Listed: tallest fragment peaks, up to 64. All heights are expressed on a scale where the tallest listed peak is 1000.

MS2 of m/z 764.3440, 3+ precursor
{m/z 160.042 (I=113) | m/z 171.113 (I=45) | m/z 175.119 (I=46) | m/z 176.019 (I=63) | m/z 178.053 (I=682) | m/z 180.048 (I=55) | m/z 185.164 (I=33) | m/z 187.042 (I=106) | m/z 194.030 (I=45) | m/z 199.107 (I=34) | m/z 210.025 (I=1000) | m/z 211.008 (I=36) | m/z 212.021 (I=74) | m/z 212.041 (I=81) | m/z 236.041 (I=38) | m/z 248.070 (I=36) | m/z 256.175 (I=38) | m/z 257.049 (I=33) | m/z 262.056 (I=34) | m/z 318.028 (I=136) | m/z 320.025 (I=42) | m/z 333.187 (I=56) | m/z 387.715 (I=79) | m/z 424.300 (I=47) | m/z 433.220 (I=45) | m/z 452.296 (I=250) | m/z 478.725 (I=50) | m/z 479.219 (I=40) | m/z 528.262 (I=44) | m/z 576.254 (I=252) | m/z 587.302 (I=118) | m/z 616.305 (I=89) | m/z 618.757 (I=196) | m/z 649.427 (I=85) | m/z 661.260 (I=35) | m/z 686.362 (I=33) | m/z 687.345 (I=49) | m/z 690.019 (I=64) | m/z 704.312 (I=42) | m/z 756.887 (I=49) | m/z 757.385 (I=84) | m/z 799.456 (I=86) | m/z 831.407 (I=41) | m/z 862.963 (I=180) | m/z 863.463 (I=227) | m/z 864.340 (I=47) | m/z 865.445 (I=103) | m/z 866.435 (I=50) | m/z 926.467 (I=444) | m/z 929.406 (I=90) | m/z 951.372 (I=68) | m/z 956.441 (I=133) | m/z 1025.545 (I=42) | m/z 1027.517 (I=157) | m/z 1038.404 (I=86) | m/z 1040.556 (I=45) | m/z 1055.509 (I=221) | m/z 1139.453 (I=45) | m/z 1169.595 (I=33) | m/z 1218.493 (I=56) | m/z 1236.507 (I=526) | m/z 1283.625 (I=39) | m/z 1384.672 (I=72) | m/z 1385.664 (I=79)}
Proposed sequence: RVPVPSC(+57.02)C(+57.02)VPTSSC(+57.02)QPSC(+57.02)GR 99%
Modified residues: carbamidomethylation on C7, carbamidomethylation on C8, carbamidomethylation on C14 and carbamidomethylation on C18
Precursor mass error: +1.2 ppm
Share of listed intensity explained: 32%
Bond coverage: 11 of 19
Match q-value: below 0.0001
Protein: Keratin-associated protein 10-12 (KRTAP10-12, P60413)
Organism: Homo sapiens
Stretches of unproven order: R1-V2, P3-V4, P5-C8, P16-G19
Fragment matches: 175.12 y1; 576.25 y5; 704.31 y6; 864.34 y7; 951.37 y8; 1038.40 y9; 1139.45 y10; 1236.51 y11; 618.76 y11^2; 256.18 b2; 452.30 b4; 956.44 b8; 478.73 b8^2; 1055.51 b9; 528.26 b9^2; 1218.49 y11-18; 424.30 a4; 1027.52 a9; 661.26 int PTSSC(+57.02)Q

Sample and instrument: The study's record names Homo sapiens and Mus musculus. Digestion of the proteins employed trypsin. Analysis was carried out on Q Exactive.